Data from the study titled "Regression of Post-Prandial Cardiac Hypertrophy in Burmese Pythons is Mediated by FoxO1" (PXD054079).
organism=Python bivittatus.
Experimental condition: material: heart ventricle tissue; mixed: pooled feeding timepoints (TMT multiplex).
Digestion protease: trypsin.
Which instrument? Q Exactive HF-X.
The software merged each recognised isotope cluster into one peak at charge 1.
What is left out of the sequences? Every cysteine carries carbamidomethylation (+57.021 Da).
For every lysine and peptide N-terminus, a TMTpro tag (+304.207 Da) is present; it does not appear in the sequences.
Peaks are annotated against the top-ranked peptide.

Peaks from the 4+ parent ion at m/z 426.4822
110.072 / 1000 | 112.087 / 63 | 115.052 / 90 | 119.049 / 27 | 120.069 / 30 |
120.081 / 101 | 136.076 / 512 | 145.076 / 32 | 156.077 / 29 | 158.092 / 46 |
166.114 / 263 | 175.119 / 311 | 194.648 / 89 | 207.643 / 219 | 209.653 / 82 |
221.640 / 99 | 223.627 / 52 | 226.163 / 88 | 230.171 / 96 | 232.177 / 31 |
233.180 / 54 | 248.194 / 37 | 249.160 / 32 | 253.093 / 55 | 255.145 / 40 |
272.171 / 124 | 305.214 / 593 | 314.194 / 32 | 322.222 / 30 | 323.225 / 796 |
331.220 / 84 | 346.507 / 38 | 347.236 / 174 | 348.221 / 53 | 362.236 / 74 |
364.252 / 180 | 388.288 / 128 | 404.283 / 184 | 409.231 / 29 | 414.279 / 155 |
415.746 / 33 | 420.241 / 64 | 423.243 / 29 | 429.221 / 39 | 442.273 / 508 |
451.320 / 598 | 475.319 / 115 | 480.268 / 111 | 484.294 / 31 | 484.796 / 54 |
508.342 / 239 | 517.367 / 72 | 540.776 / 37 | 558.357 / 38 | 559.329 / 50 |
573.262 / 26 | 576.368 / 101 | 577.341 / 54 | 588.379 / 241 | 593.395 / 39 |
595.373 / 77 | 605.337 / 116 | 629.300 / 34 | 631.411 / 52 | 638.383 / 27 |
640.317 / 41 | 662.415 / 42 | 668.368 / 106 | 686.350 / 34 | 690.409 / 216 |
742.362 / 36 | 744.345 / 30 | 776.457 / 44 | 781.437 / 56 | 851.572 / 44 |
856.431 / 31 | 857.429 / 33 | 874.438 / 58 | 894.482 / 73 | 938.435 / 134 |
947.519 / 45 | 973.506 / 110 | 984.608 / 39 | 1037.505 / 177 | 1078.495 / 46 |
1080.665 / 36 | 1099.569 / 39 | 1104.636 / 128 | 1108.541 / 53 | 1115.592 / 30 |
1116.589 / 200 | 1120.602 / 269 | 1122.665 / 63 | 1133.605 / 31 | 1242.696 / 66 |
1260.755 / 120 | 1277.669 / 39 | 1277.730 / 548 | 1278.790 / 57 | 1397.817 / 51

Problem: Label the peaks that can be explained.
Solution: {"y1": 451.320, "y1²⁺": 226.163, "y2": 508.342, "y3": 595.373, "y5": 781.437, "b1": 404.283, "b6": 1037.505, "b7": 1108.541, "b6-CH4SO": 973.506, "immonium H": 110.072, "immonium F": 120.081, "tag ion": 305.214}

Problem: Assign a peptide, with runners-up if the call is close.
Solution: VSM[Oxidation]FHDASGK
Probability: 98%

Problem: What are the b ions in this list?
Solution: b1, b6 and b7.